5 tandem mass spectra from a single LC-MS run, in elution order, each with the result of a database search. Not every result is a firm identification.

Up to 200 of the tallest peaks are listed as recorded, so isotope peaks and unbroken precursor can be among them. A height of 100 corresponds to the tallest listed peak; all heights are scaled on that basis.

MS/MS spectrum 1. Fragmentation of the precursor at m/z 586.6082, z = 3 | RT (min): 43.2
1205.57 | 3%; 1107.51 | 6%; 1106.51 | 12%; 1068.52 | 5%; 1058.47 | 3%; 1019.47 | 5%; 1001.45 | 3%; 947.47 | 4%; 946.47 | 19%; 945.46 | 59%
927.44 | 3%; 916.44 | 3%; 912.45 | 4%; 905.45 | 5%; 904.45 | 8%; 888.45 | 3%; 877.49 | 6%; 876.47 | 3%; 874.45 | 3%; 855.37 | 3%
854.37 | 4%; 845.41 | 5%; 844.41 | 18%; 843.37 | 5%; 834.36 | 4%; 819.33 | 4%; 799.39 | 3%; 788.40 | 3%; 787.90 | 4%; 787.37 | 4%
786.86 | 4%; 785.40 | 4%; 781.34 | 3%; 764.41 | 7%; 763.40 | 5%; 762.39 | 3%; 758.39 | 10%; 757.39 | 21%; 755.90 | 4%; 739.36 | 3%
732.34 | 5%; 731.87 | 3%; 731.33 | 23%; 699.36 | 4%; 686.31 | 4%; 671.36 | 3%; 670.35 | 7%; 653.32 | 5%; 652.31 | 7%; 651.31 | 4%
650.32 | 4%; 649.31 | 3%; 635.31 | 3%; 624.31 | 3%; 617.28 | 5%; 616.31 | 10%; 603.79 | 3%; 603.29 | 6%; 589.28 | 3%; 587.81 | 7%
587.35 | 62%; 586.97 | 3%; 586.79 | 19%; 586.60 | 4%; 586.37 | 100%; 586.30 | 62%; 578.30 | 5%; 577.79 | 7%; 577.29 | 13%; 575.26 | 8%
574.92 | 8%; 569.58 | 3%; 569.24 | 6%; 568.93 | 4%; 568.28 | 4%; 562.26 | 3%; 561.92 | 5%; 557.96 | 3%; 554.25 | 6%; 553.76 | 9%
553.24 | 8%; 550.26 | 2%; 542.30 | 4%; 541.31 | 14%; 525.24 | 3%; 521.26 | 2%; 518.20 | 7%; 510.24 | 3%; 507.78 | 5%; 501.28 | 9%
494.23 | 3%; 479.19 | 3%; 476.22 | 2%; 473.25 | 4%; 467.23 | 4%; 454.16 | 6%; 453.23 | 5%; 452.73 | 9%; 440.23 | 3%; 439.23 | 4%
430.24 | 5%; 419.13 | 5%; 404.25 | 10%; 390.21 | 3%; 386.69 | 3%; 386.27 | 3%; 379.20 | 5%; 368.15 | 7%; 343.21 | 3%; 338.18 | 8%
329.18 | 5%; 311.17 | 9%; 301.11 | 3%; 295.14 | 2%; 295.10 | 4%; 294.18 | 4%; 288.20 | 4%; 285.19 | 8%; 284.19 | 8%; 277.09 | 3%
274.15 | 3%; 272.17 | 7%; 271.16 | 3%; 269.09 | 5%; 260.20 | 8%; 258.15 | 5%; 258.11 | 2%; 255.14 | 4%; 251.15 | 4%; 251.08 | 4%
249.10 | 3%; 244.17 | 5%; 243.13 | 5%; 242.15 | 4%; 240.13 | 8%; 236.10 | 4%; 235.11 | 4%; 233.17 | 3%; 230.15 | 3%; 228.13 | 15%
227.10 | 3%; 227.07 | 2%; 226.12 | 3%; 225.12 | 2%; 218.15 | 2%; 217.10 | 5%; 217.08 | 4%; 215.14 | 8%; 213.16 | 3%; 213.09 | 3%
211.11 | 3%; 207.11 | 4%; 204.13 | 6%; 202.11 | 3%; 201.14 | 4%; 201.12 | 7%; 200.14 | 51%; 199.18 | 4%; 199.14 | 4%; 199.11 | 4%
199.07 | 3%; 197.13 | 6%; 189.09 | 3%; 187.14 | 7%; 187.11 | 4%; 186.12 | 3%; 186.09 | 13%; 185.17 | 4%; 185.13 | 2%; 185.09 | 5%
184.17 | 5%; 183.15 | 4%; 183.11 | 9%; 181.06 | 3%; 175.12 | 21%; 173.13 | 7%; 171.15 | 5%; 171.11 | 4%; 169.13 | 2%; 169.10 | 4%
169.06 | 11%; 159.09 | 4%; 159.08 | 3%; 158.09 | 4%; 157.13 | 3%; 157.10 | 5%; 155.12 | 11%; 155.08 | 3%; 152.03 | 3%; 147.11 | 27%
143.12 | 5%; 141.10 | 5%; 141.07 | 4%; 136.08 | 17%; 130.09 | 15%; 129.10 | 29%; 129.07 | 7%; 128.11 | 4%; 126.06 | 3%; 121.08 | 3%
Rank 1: GQDH[Oxidation]VVSDFSEHGSLK (75%)
Assigned peaks: 129.10 y_1-H2O; 130.09 y_1-NH3; 147.11 y_1; 158.09 a_2; 169.06 b_2-NH3; 186.09 b_2; 240.13 int. GSL-H2O; 258.15 int. GSL; 260.20 y_2; 271.16 y_5²⁺; 301.11 b_3; 379.20 y_7²⁺; 404.25 y_4; 439.23 int. H[Oxidation]VVS; 452.73 y_8²⁺; 453.23 y_8²⁺ iso1; 454.16 b_4; 467.23 int. DH[Oxidation]VV; 510.24 y_9²⁺; 541.31 y_5; 553.24 b_5; 553.76 y_10²⁺; 603.29 y_11²⁺; 603.79 y_11²⁺ iso1; 624.31 a_6; 652.31 b_6; 670.35 y_6; 671.36 y_6 iso1; 739.36 y_7-H2O; 757.39 y_7; 758.39 y_7 iso1; 786.86 y_14²⁺; 787.37 y_14²⁺ iso1; 854.37 b_8; 904.45 y_8; 905.45 y_8 iso1; 1001.45 b_9; 1019.47 y_9; 1106.51 y_10; 1107.51 y_10 iso1; 1205.57 y_11

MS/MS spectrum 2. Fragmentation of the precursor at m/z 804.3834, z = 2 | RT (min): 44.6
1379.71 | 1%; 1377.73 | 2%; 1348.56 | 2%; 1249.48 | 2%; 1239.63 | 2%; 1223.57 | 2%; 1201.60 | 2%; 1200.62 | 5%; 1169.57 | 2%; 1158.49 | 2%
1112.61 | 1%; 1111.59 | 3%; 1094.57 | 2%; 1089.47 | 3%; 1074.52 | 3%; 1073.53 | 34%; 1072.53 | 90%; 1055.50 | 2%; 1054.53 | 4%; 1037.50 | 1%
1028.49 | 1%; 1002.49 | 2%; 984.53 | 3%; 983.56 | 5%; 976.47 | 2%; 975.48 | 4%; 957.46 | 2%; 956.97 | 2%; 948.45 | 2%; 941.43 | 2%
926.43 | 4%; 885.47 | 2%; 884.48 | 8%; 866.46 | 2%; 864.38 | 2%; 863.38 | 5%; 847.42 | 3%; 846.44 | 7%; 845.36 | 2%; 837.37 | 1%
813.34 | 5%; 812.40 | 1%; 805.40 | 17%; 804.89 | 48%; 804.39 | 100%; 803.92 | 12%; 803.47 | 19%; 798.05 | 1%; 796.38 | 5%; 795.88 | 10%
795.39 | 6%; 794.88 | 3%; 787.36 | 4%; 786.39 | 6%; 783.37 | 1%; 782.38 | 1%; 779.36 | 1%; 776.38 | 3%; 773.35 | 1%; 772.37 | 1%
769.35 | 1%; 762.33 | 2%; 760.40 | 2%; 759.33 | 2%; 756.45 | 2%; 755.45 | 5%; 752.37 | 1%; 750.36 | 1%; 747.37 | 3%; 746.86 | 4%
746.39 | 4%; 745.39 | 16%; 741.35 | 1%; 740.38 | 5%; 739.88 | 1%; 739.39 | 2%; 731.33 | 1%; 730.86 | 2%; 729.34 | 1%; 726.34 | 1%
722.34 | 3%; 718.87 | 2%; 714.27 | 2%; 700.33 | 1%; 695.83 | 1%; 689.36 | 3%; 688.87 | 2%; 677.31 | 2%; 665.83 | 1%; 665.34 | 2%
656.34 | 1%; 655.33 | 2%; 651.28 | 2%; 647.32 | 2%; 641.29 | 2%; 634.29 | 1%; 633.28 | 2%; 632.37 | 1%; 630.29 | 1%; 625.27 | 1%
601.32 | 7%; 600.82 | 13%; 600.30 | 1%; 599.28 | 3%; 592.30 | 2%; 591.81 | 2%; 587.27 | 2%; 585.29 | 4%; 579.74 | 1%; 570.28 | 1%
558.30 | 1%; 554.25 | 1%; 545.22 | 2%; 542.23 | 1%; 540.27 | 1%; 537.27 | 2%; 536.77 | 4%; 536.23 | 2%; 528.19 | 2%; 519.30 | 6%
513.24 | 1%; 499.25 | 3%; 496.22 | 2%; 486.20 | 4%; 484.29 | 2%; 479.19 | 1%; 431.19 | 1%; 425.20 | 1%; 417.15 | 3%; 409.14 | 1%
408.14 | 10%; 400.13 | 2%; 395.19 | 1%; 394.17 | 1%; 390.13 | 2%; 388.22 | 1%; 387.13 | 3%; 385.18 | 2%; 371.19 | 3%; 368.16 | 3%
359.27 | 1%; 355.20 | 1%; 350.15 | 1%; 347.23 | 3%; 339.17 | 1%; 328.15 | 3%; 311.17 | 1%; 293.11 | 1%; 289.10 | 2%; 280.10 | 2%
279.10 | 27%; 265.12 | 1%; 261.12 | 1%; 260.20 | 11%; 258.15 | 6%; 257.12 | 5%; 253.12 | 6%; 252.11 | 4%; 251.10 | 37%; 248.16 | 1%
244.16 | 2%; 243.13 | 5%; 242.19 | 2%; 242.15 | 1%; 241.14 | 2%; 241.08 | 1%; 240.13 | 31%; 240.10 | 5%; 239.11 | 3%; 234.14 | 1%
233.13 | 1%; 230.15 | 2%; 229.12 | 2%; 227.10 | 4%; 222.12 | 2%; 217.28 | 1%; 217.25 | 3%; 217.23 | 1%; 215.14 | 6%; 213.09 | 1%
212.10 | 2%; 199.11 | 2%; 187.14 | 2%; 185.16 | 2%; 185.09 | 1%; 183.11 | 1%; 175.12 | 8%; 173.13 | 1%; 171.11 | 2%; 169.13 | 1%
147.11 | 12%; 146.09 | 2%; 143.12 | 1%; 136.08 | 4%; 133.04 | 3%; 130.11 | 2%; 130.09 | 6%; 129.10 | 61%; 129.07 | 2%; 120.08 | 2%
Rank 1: DYEKPETPEC[Carbamidomethyl]VLK (99%)
Monoisotopic mass: 1606.7549 Da
Assigned peaks: 129.10 y_1-H2O; 130.09 y_1-NH3; 130.11 y_1-H2O iso1; 133.04 Imm-C(cam); 136.08 Imm-Y; 147.11 y_1; 171.11 int. TP-CO; 199.11 int. TP; 227.10 int. PE; 230.15 int. EK-CO; 240.13 int. EK-H2O; 241.14 int. EK-H2O iso1; 242.19 y_2-H2O; 251.10 a_2; 252.11 a_2 iso1; 258.15 int. EK; 260.20 y_2; 265.12 int. YE-CO; 279.10 b_2; 280.10 b_2 iso1; 293.11 int. YE; 328.15 int. PET; 355.20 int. EKP; 359.27 y_3; 387.13 int. PEC[Carbamidomethyl]; 390.13 b_3-H2O; 408.14 b_3; 409.14 b_3 iso1; 425.20 int. PETP; 486.20 int. PEC[Carbamidomethyl]V; 519.30 y_4; 536.23 b_4; 536.77 y_9²⁺; 537.27 y_9²⁺ iso1; 554.25 int. PETPE; 591.81 y_10-H2O²⁺; 592.30 y_10-NH3²⁺; 599.28 int. PEC[Carbamidomethyl]VL; 600.82 y_10²⁺; 601.32 y_10²⁺ iso1; 665.34 y_11²⁺; 714.27 int. PETPEC[Carbamidomethyl]; 731.33 b_12²⁺; 745.39 y_6; 746.39 y_6 iso1; 762.33 b_6; 795.88 precursor-NH3²⁺; 796.38 precursor-NH3²⁺ iso1; 845.36 b_7-H2O; 846.44 y_7; 863.38 b_7; 864.38 b_7 iso1; 975.48 y_8; 1054.53 y_9-H2O; 1055.50 y_9-NH3; 1072.53 y_9; 1073.53 y_9 iso1; 1089.47 b_9; 1200.62 y_10; 1348.56 b_11

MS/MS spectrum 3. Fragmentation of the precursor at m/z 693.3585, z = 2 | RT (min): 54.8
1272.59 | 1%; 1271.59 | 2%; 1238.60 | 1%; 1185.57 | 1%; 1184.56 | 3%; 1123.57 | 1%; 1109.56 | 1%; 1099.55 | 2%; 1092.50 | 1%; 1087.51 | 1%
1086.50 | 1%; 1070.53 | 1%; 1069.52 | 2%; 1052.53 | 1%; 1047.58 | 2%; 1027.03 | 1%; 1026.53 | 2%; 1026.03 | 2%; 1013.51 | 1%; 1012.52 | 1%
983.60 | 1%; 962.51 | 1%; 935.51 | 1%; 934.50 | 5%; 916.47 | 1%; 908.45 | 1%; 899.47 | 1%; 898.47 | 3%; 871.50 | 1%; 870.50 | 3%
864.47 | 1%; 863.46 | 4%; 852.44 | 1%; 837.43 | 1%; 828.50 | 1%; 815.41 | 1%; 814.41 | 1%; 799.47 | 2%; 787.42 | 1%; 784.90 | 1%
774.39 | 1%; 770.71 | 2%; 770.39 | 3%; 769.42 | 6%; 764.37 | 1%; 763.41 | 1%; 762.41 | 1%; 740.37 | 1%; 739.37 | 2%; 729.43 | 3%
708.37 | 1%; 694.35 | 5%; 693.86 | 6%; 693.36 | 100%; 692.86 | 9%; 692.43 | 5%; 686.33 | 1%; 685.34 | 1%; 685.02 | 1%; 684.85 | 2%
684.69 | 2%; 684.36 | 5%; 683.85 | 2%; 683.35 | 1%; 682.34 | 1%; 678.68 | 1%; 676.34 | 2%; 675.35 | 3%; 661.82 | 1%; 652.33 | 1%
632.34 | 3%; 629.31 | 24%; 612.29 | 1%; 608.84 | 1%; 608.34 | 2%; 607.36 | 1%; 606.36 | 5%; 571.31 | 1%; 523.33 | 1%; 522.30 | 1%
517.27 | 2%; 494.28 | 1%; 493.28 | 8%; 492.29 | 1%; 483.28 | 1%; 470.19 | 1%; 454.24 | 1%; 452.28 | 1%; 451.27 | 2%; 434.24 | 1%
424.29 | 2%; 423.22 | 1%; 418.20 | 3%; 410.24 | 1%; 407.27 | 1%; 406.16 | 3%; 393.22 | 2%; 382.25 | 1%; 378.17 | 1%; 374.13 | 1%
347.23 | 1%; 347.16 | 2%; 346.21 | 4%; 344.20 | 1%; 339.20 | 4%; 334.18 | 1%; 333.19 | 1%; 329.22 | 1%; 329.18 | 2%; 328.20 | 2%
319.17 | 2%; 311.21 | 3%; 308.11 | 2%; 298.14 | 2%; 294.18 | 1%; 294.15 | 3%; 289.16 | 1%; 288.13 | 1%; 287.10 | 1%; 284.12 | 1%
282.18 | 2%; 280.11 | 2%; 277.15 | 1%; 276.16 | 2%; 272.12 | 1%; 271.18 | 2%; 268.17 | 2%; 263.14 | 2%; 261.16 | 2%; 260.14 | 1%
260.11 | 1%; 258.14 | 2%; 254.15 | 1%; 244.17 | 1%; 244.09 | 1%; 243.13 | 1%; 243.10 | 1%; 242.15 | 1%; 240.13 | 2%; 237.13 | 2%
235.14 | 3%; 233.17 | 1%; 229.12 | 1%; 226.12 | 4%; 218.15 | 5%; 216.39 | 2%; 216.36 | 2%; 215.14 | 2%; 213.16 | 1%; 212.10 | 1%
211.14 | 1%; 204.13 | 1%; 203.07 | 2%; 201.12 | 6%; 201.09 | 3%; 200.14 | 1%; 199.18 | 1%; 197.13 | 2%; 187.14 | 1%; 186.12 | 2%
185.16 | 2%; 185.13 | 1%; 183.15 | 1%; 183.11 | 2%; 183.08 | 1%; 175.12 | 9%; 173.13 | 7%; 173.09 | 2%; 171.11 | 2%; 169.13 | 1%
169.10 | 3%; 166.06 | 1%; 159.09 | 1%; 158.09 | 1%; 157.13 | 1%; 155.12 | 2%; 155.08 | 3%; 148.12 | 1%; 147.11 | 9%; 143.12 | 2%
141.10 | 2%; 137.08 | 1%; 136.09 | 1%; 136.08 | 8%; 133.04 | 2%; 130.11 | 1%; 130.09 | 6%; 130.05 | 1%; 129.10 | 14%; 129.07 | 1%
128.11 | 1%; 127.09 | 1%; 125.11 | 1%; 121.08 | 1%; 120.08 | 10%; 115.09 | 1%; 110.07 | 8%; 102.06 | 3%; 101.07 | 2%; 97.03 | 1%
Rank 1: no peptide assigned

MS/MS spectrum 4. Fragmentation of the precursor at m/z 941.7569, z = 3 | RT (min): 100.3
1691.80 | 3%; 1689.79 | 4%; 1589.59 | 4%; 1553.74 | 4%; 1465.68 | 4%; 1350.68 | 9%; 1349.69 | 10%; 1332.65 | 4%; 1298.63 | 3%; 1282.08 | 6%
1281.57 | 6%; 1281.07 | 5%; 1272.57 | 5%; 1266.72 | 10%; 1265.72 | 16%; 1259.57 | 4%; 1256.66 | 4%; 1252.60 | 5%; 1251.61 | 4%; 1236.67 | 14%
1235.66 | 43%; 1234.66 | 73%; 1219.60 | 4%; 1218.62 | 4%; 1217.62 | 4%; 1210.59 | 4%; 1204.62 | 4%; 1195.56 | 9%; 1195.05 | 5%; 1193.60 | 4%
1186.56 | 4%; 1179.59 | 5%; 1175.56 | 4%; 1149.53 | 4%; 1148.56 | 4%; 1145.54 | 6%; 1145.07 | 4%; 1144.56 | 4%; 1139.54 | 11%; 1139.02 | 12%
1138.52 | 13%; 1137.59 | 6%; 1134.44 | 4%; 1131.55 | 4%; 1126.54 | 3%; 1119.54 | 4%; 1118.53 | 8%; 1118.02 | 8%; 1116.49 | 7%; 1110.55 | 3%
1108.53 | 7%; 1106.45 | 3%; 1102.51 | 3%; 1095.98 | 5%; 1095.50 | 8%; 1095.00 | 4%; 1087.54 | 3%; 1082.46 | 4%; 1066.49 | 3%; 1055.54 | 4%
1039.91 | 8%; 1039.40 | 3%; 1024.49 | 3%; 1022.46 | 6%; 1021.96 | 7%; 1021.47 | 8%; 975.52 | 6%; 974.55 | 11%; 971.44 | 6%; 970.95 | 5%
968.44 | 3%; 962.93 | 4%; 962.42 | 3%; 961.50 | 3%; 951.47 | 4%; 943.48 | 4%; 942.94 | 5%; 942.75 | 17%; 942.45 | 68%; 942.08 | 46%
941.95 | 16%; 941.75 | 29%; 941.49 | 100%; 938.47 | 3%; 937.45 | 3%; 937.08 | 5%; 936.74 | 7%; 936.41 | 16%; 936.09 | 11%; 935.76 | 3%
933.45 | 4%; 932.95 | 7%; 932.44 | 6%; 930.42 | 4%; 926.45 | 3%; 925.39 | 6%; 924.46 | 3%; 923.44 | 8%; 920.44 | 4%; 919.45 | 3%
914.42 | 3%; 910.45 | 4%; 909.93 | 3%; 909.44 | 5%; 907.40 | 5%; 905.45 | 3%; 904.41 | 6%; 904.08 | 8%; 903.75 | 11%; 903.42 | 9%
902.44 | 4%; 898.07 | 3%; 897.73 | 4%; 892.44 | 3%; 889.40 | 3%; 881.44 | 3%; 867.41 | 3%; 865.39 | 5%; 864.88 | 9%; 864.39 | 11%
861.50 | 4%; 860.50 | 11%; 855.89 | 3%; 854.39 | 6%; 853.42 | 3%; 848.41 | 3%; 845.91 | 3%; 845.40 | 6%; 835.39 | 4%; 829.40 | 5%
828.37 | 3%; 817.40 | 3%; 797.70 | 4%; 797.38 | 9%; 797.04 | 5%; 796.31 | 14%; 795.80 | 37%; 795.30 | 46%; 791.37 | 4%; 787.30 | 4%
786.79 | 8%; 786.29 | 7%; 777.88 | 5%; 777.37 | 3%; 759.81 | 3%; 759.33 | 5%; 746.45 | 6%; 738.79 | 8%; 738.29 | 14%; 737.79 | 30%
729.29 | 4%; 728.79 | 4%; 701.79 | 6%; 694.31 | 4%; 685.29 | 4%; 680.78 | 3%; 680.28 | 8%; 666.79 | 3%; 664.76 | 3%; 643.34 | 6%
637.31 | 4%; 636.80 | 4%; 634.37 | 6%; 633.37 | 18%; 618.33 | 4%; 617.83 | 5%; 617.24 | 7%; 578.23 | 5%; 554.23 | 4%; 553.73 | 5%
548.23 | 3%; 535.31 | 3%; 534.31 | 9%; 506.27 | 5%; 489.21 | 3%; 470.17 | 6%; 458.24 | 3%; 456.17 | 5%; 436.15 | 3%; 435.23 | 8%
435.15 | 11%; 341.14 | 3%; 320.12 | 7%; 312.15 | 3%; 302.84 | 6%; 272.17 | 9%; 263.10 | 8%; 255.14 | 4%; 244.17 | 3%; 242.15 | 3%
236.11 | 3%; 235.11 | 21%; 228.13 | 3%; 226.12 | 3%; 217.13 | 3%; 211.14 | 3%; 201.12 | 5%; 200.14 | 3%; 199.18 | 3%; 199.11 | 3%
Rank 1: DFGDLSFTNVPQDDPYNNLVVYPR with a calcium ion in place of two protons (+37.947 Da); the site is not settled (90%)
From protein: Arginase-2, mitochondrial (Arg2, O08691)
Assigned peaks: 235.11 a_2; 236.11 a_2 iso1; 255.14 y_2-NH3; 263.10 b_2; 272.17 y_2; 320.12 b_3; 435.15 b_4; 435.23 y_3; 436.15 b_4 iso1; 489.21 int. PYNN; 534.31 y_4; 535.31 y_4 iso1; 548.23 b_5; 617.83 y_10²⁺; 618.33 y_10²⁺ iso1; 633.37 y_5; 746.45 y_6; 835.39 y_21³⁺; 854.39 y_22³⁺; 855.89 y_14-NH3²⁺; 860.50 y_7; 864.39 y_14²⁺; 903.42 y_23³⁺; 903.75 y_23³⁺ iso1; 904.08 y_23³⁺ iso2; 904.41 y_23³⁺ iso3; 935.76 precursor-H2O³⁺; 936.09 precursor-NH3³⁺; 941.75 precursor³⁺; 962.42 y_16-NH3²⁺; 962.93 y_16-NH3²⁺ iso1; 970.95 y_16²⁺; 974.55 y_8; 1021.47 y_17²⁺; 1095.00 y_18²⁺; 1095.50 y_18²⁺ iso1; 1137.59 y_9; 1138.52 y_19²⁺; 1139.02 y_19²⁺ iso1; 1186.56 y_20-NH3²⁺; 1195.05 y_20²⁺; 1195.56 y_20²⁺ iso1; 1217.62 y_10-NH3; 1218.62 y_10-NH3 iso1; 1234.66 y_10; 1235.66 y_10 iso1; 1252.60 y_21²⁺; 1272.57 y_22-NH3²⁺; 1281.07 y_22²⁺; 1281.57 y_22²⁺ iso1; 1282.08 y_22²⁺ iso2; 1332.65 y_11-NH3; 1349.69 y_11; 1589.59 b_14

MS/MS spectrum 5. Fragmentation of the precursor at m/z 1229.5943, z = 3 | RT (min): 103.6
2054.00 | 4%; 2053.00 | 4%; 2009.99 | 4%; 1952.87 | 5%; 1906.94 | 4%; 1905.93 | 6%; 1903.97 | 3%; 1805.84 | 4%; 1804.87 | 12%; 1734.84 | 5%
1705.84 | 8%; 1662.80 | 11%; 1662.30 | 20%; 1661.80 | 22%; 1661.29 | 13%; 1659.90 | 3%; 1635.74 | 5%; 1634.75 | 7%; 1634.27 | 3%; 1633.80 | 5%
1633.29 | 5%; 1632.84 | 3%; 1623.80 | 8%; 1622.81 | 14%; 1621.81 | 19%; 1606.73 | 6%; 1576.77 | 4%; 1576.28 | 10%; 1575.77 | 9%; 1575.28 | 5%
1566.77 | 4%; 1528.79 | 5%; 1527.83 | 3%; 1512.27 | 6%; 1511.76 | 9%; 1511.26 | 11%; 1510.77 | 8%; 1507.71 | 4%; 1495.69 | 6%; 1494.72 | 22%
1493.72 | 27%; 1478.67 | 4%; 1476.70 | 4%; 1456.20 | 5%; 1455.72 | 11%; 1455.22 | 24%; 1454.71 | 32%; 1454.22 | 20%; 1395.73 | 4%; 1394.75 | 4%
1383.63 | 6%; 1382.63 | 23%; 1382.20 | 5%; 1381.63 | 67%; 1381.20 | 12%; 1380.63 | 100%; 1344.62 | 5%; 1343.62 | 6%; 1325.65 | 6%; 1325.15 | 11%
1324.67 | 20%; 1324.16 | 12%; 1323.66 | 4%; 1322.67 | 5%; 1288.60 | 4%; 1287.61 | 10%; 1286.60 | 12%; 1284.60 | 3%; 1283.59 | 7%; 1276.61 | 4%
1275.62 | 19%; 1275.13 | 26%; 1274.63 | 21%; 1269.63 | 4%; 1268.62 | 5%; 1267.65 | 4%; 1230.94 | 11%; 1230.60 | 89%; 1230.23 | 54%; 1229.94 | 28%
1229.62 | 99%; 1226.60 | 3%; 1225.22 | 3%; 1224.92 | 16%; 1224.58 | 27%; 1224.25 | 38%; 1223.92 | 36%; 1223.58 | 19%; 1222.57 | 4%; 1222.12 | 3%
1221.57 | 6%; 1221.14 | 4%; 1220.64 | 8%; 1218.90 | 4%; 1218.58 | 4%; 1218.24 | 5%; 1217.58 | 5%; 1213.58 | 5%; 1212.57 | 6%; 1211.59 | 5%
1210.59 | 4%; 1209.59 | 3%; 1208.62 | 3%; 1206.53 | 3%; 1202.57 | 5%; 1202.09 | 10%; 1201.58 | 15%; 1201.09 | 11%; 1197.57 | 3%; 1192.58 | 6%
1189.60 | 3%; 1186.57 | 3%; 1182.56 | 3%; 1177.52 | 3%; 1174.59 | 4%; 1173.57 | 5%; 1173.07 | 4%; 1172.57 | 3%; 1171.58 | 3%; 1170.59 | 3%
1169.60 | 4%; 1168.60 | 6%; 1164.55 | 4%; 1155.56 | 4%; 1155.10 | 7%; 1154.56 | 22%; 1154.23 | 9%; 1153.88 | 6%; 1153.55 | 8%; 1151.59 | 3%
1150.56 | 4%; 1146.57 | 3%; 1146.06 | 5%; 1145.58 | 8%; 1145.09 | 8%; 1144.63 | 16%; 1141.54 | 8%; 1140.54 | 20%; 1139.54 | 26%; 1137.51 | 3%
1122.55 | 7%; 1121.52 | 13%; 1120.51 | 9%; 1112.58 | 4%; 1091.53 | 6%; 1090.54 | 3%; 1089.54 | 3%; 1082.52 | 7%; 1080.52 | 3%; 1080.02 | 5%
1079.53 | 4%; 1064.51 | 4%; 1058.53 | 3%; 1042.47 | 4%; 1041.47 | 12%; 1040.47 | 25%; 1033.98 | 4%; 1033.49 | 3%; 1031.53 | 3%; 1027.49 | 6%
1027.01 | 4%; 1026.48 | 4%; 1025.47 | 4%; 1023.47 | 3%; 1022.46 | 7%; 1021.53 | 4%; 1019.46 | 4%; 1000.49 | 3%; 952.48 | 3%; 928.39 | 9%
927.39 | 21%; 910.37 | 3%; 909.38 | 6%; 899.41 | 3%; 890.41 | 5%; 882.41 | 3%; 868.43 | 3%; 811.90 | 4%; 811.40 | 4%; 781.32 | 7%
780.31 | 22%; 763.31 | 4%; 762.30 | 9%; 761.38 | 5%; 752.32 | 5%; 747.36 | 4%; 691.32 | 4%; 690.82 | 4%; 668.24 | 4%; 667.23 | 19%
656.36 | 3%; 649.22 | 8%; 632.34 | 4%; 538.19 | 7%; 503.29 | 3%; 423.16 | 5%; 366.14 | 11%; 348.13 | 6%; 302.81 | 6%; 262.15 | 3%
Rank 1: [Acetyl]-ADHGDEIFLVFGYQFGNIKLPYTEEEEQLSR (85%)
Monoisotopic mass: 3685.7577 Da; From protein: Pyrethroid hydrolase Ces2e (Ces2e, Q8BK48)
Assigned peaks: 262.15 y_2; 348.13 b_3-H2O; 366.14 b_3; 423.16 b_4; 503.29 y_4; 538.19 b_5; 632.34 y_5; 649.22 b_6-H2O; 667.23 b_6; 668.24 b_6 iso1; 690.82 y_11²⁺; 691.32 y_11²⁺ iso1; 747.36 y_12²⁺; 752.32 a_7; 761.38 y_6; 762.30 b_7-H2O; 780.31 b_7; 781.32 b_7 iso1; 811.40 y_13²⁺; 811.90 y_13²⁺ iso1; 882.41 b_15-H2O²⁺; 890.41 y_7; 909.38 b_8-H2O; 927.39 b_8; 928.39 b_8 iso1; 1019.46 y_8; 1022.46 b_9-H2O; 1023.47 b_9-H2O iso1; 1027.01 y_17²⁺; 1033.49 b_18²⁺; 1040.47 b_9; 1041.47 b_9 iso1; 1082.52 y_18-NH3²⁺; 1120.51 y_9; 1121.52 b_10-H2O; 1139.54 b_10; 1140.54 b_10 iso1; 1141.54 b_10 iso2; 1145.09 b_20-H2O²⁺; 1145.58 b_20-NH3²⁺; 1192.58 y_20-NH3²⁺; 1201.09 y_20²⁺; 1223.58 precursor-H2O³⁺; 1223.92 precursor-H2O³⁺ iso1; 1224.25 precursor-H2O³⁺ iso2; 1224.58 precursor-H2O³⁺ iso3; 1268.62 b_11-H2O; 1269.63 b_11-H2O iso1; 1274.63 y_21²⁺; 1275.13 y_21²⁺ iso1; 1275.62 y_21²⁺ iso2; 1283.59 y_10; 1284.60 y_10 iso1; 1286.60 b_11; 1287.61 b_11 iso1; 1324.16 y_22²⁺; 1324.67 y_22²⁺ iso1; 1343.62 b_12; 1344.62 b_12 iso1; 1380.63 y_11; 1381.63 y_11 iso1; 1382.63 y_11 iso2; 1383.63 y_11 iso3; 1454.22 y_24²⁺; 1454.71 y_24²⁺ iso1; 1455.22 y_24²⁺ iso2; 1455.72 y_24²⁺ iso3; 1476.70 y_12-NH3; 1493.72 y_12; 1494.72 y_12 iso1; 1510.77 y_25²⁺; 1511.26 y_25²⁺ iso1; 1511.76 y_25²⁺ iso2; 1512.27 y_25²⁺ iso3; 1566.77 y_26-NH3²⁺; 1575.28 y_26²⁺; 1621.81 y_13; 1622.81 y_13 iso1; 1623.80 y_13 iso2; 1634.75 b_14; 1635.74 b_14 iso1; 1661.29 y_28²⁺; 1661.80 y_28²⁺ iso1; 1662.30 y_28²⁺ iso2; 1662.80 y_28²⁺ iso3; 1905.93 y_16; 1906.94 y_16 iso1; 1952.87 b_17; 2053.00 y_17; 2054.00 y_17 iso1

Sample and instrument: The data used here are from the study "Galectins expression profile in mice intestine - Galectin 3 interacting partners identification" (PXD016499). The material is from Mus musculus. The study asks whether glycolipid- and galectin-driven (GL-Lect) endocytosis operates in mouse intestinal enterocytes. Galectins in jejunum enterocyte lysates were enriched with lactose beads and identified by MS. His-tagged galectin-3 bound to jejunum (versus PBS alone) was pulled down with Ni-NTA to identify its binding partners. Peptides were generated by digestion with trypsin. Fragment ions were generated by HCD.